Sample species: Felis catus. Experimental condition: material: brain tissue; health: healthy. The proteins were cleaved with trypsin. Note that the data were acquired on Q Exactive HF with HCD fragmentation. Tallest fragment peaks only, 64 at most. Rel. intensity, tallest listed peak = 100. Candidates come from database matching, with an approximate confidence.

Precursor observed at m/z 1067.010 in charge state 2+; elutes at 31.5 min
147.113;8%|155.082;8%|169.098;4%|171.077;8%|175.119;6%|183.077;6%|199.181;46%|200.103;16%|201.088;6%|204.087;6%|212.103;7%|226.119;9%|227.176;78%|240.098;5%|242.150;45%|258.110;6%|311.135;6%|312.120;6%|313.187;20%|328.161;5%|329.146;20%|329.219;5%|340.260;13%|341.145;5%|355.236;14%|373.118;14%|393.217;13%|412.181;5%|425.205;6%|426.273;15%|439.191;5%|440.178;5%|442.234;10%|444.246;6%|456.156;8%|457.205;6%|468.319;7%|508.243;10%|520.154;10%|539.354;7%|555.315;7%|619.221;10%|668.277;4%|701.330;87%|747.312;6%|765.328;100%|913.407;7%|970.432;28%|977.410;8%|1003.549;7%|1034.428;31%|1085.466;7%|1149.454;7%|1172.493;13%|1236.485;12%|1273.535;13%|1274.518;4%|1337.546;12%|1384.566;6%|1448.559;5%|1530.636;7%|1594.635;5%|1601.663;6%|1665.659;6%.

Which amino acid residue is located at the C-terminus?
K = lysine.

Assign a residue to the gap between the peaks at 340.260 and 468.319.
The gap amounts to 128.059; the matching residue is glutamine (Q) at residue mass 128.059.

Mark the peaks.
y1 +K (147.113), y3 +M[+15.9949]V (393.217), y4 +D (508.243), y5 +C[+57.0215] (668.277), y6 +P (765.328), y8 +PD (977.410), y9 +G (1034.428), y10 +D (1149.454), y11 +S (1236.485), y12 +T (1337.546), y14 +EQ (1594.635), b2 +LL (227.176), b3 +I (340.260), b4 +Q (468.319), b5 +A (539.354), y3-CH4SO (329.219), y4-CH4SO (444.246), y6-CH4SO (701.330), y6-H2O (747.312), y8-CH4SO (913.407), y9-CH4SO (970.432), y11-CH4SO (1172.493), y12-CH4SO (1273.535), y13-NH3 (1448.559), y14-CH4SO (1530.636), a2 (199.181), internal GP (155.082), internal AE-H2O (183.077), internal QA (200.103), internal AE (201.088), internal EQ-H2O (240.098), internal IQ (242.150), internal EQ (258.110), internal QAE-H2O (311.135), internal IQA (313.187), internal QAE (329.146), internal LIQ (355.236), internal DPC[+57.0215] (373.118), internal LIQA (426.273), internal QAEQ (457.205), internal PC[+57.0215]DM[+15.9949] (520.154), internal PC[+57.0215]DM[+15.9949]V (619.221)

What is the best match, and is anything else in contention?
LLIQAEQTSDGPDPC[+57.0215]DM[+15.9949]VK (high)

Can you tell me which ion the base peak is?
The identity of the m/z 765.328 peak is y6: the last 6 residues (PCDMVK), charge 1+.

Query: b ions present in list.
b2, b3, b4 and b5.

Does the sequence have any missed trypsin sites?
Count: 0.